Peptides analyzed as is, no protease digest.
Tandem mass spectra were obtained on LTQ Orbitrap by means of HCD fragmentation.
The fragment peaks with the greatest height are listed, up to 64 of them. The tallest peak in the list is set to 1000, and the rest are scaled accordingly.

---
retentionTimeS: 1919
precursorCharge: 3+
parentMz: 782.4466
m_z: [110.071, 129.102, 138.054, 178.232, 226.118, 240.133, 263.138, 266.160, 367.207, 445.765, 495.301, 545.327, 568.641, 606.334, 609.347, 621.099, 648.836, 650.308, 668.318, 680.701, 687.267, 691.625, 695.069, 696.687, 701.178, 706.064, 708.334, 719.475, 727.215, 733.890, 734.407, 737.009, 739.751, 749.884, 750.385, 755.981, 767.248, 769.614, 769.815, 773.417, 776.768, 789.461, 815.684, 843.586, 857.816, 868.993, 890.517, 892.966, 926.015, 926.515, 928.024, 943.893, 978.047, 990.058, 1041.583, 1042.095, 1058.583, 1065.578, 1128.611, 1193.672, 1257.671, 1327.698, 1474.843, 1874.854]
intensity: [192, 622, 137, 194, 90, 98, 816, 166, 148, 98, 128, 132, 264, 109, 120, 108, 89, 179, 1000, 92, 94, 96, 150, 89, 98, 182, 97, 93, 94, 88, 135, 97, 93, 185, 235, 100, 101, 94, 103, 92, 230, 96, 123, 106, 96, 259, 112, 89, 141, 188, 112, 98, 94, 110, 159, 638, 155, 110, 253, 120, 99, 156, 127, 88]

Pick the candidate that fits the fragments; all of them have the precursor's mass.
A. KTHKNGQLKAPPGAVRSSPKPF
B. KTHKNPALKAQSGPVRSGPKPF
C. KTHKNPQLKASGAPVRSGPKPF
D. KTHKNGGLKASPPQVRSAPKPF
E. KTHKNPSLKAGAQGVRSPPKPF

B, i.e. KTHKNPALKAQSGPVRSGPKPF. Number of matched b and y ions: 10 for A, 16 for B, 10 for C, 10 for D and 10 for E.

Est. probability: 99%
Assigned peaks: 110.07 (H immonium) | 263.14 (y2) | 367.21 (b3) | 445.77 (b8²⁺) | 495.30 (b4) | 545.33 (b10²⁺) | 609.35 (b5) | 706.06 (y20³⁺) | 776.77 (p-NH3³⁺) | 868.99 (y17²⁺) | 890.52 (b8) | 926.02 (y18²⁺) | 926.52 (y18²⁺+i) | 978.05 (b19²⁺) | 990.06 (y19²⁺) | 1041.58 (y10) | 1042.10 (b20²⁺) | 1058.58 (y20²⁺) | 1128.61 (y11) | 1327.70 (y13)